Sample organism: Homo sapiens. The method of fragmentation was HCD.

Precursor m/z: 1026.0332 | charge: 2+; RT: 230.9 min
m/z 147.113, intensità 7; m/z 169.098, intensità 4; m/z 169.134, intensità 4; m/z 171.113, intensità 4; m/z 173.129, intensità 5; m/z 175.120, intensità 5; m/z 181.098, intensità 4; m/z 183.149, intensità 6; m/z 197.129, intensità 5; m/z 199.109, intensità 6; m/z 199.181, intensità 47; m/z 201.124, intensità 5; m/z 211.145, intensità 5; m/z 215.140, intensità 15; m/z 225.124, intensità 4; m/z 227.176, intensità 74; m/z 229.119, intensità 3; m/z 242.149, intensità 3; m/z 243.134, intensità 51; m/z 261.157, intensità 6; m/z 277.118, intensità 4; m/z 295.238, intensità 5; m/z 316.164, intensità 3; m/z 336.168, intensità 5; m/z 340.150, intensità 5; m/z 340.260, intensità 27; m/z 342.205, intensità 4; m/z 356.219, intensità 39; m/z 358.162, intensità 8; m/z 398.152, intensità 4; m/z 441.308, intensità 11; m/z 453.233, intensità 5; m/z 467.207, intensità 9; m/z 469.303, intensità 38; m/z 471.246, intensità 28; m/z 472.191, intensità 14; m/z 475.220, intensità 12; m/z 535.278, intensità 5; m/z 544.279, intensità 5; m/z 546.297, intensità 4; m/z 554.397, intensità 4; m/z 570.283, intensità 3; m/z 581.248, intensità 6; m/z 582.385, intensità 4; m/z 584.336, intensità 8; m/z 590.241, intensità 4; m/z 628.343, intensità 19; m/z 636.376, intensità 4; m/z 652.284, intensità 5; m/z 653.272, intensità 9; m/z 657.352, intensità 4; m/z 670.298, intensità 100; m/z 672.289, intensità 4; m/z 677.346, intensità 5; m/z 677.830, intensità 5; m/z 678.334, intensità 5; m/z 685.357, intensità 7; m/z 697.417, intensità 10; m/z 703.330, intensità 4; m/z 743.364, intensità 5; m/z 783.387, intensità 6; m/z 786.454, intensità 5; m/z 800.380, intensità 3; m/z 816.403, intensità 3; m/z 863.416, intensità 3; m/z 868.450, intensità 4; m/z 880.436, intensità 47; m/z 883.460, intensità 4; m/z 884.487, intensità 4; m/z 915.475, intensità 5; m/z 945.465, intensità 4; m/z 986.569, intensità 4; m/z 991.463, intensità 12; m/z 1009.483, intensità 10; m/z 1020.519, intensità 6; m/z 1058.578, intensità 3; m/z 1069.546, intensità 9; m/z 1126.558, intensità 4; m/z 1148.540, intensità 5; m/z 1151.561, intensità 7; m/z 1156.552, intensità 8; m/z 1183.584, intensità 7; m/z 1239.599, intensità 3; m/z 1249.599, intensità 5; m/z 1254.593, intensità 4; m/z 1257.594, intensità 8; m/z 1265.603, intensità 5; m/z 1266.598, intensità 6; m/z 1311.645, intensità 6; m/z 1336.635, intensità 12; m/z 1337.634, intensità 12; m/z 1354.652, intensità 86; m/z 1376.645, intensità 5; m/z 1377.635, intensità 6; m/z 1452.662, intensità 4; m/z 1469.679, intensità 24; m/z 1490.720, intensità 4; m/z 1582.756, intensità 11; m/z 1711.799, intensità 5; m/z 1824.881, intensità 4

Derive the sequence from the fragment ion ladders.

The neutral mass calculated from the precursor m/z 1026.0332 and charge 2+ is 2050.052 Da.

From the C-terminus, the y series, with water plus one proton (19.018) as its origin:
y(n) 472.191: +453.173 = residues not identified by this step
y(n) 670.298: +198.107 = a gap that fits P + T (order open)
y(n) 783.387: +113.089 = L/I
y(n) 880.436: +97.049 = P
y(n) 1009.483: +129.047 = E
y(n) 1156.552: +147.069 = F
y(n) 1257.594: +101.042 = T
y(n) 1354.652: +97.058 = P
y(n) 1469.679: +115.027 = D
y(n) 1582.756: +113.077 = L/I
y(n) 1711.799: +129.043 = E
y(n) 1824.881: +113.082 = L/I
Step from the final y ion to the whole peptide (MH+): 226.18 = possibly L/I + L/I

b ions read from the N-terminal end; the starting point is a proton (1.007):
b2 227.176: +226.169 = possibly L/I + L/I
b3 340.260: +113.084 = L/I
b4 469.303: +129.043 = E
b5 582.385: +113.082 = L/I
b6 697.417: +115.032 = D

Combined: (226.169 Da)LELDPTFEPL(198.107 Da)(453.173 Da). These steps give only the mass of each gap. Mass does not tell L from I, so L stands for either.

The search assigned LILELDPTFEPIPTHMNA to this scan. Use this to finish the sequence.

226.169: LI, 226.168 by calculation
198.107: PT, 198.100 by calculation
453.173: HMNA, 453.179 by calculation
Peptide mass: 2050.045 Da (calculated).

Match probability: 0.99
Fragment ions:
* 171.113 = PT-CO internal
* 181.098 = PT-H2O internal
* 183.149 = PI-CO internal
* 199.109 = PT internal
* 199.181 = a2+
* 201.124 = LD-CO internal
* 211.145 = PI internal
* 215.140 = LE-CO internal
* 225.124 = LE-H2O internal
* 227.176 = b2+
* 229.119 = LD internal
* 243.134 = LE internal
* 277.118 = FE internal
* 336.168 = PTH internal
* 340.150 = ELD-H2O internal
* 340.260 = b3+
* 356.219 = ILE internal
* 358.162 = ELD internal
* 441.308 = a4+
* 467.207 = PTHM internal
* 469.303 = b4+
* 471.246 = LELD internal
* 472.191 = y4+
* 475.220 = PTFE internal
* 581.248 = PTHMN internal
* 582.385 = b5+
* 652.284 = y6-H2O+
* 653.272 = y6-NH3+
* 670.298 = y6+
* 677.346 = PIPTHM internal
* 677.830 = y12++
* 678.334 = y12++ isotope
* 685.357 = PTFEPI internal
* 697.417 = b6+
* 783.387 = y7+
* 863.416 = y8-NH3+
* 880.436 = y8+
* 915.475 = b16-H2O++
* 991.463 = y9-H2O+
* 1009.483 = y9+
* 1156.552 = y10+
* 1239.599 = y11-H2O+
* 1257.594 = y11+
* 1336.635 = y12-H2O+
* 1337.634 = y12-NH3+
* 1354.652 = y12+
* 1452.662 = y13-NH3+
* 1469.679 = y13+
* 1582.756 = y14+
* 1711.799 = y15+
* 1824.881 = y16+